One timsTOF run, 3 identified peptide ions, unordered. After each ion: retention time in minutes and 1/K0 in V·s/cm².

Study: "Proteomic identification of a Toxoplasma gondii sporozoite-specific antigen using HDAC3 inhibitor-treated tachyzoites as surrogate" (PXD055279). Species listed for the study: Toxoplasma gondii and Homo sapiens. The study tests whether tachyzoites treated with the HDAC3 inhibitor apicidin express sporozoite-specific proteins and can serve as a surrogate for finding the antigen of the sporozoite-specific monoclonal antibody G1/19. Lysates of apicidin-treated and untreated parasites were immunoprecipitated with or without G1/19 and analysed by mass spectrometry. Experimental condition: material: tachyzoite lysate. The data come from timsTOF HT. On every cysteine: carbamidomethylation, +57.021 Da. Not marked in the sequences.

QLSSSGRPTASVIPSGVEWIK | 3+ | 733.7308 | 12.2 min | 0.939
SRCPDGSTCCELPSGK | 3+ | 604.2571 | 3.3 min | 0.835
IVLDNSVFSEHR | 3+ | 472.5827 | 9.3 min | 0.805